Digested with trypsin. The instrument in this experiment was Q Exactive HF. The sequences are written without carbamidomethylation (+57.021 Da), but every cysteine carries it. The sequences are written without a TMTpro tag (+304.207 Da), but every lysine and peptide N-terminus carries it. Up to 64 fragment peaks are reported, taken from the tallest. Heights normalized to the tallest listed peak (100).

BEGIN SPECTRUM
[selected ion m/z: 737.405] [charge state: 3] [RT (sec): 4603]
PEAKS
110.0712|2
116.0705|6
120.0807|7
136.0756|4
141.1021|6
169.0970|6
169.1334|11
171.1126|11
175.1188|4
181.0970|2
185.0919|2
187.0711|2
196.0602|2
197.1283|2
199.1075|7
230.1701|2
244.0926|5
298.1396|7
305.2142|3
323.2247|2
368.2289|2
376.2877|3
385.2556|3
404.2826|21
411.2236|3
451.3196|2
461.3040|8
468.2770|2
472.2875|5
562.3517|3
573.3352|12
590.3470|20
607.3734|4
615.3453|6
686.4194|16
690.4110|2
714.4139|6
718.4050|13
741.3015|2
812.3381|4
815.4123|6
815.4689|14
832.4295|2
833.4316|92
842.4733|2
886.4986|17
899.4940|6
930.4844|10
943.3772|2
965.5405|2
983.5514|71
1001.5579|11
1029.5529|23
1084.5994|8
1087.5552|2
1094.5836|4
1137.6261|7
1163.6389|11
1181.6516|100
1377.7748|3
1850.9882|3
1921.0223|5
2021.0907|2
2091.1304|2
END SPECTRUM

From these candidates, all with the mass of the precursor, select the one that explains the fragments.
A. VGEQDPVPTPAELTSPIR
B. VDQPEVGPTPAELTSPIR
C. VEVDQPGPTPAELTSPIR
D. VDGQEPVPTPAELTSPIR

Option A: VGEQDPVPTPAELTSPIR.

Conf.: near certain, 99%
Marked peaks: 141.10 -> PA-CO internal; 169.10 -> PA internal; 169.13 -> PV-CO internal; 171.11 -> PT-CO internal; 175.12 -> y1; 181.10 -> PT-H2O internal; 185.09 -> SP internal; 187.07 -> GE internal; 197.13 -> PV internal; 199.11 -> PT internal; 244.09 -> QD internal; 298.14 -> PAE internal; 305.21 -> tag ion; 368.23 -> y3-NH3; 376.29 -> a1; 385.26 -> y3; 404.28 -> b1; 411.22 -> PAEL internal; 461.30 -> b2; 472.29 -> y4; 562.35 -> a3; 573.34 -> y5; 590.35 -> b3; 686.42 -> y6; 690.41 -> a4; 718.41 -> b4; 815.47 -> y7; 833.43 -> b5; 886.50 -> y8; 930.48 -> b6; 965.54 -> y9-H2O; 983.55 -> y9; 1001.56 -> a7; 1029.55 -> b7; 1084.60 -> y10; 1163.64 -> y11-H2O; 1181.65 -> y11; 1377.77 -> y13